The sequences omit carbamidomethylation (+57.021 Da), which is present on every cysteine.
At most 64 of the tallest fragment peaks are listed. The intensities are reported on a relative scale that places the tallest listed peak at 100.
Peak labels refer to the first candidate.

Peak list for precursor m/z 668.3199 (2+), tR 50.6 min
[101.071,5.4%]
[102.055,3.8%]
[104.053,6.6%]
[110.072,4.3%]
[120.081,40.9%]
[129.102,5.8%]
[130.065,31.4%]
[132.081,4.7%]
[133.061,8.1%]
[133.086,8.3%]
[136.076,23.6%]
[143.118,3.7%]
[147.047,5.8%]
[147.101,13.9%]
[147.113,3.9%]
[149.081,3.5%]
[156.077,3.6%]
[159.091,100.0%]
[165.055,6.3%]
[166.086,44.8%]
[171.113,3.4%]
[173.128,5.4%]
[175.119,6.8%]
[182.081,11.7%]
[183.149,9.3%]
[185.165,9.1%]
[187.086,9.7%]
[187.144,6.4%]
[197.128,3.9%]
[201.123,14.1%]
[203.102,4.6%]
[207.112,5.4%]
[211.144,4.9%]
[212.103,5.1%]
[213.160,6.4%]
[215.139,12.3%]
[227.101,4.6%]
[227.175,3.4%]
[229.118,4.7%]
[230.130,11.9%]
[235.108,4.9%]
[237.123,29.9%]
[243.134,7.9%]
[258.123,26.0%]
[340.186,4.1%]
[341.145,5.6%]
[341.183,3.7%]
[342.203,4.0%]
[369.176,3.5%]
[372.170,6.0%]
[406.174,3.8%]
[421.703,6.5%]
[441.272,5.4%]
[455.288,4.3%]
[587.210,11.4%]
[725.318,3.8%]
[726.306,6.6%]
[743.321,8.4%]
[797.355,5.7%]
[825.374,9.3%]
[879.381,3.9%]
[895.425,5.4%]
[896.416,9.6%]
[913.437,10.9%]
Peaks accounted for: 166.086 -> y(1) +F, 237.123 -> y(2) +A, 743.321 -> b(7), 913.437 -> b(9) +VA, 369.176 -> b(4)-NH3, 725.318 -> b(7)-H2O, 726.306 -> b(7)-NH3, 825.374 -> b(8)-NH3, 895.425 -> b(9)-H2O, 896.416 -> b(9)-NH3, 101.071 -> a(1), 143.118 -> int. GL-CO, 171.113 -> int. GL, 215.139 -> int. LE-CO, 230.130 -> int. AW-CO, 243.134 -> int. LE, 258.123 -> int. AW, 102.055 -> imm E, 120.081 -> imm F, 159.091 -> imm W
Putative IDs:
* QSGLENNVAWAF (fairly high)
Modified residues: none; Calculated monoisotopic mass: 1334.6255 Da; Explained intensity: 52%; Bond coverage: 4 of 11; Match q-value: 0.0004

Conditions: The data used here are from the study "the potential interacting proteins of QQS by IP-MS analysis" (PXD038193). The specimen is from Arabidopsis thaliana. Sample conditions: material: anthers; time: flower stage 12-15; genotype: QQS overexpression (35S:QQS-GFP); extract: anti-GFP immunoprecipitation. Digestion was done with trypsin. Note that the data were acquired on LTQ with HCD fragmentation.